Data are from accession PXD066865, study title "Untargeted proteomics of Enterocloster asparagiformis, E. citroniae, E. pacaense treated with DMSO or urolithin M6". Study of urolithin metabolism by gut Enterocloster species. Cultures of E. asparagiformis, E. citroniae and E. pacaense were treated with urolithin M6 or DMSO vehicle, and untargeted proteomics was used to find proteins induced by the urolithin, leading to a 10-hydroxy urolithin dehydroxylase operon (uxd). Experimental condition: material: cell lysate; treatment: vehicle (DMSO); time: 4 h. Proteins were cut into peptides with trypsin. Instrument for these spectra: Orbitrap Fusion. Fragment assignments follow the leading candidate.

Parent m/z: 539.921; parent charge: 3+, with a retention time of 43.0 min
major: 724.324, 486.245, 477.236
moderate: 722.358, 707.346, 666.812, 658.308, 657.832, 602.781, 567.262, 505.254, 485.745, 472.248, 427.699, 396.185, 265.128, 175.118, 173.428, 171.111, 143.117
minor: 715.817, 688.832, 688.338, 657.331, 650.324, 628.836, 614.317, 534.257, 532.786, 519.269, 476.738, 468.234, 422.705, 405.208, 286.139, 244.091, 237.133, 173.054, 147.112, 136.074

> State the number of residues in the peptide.
15 residues in total.

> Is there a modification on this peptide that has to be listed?
None to report.

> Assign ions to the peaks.
175.118 y1
405.208 y3
396.185 y6^2
567.262 y10^2
602.781 y11^2
666.812 y12^2
724.324 y13^2
171.111 b2
286.139 b3
715.817 y13-17^2
143.117 a2
244.091 int(DQ)

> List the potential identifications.
  AVDQAGGLDDRDTER [near certain]

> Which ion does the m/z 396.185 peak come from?
For m/z 396.185, the assignment is y6^2: the last 6 residues (DRDTER), charge 2+.

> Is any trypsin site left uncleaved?
Uncut after R11; total 1.

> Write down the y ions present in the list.
y1, y3, y6, y10, y11, y12 and y13.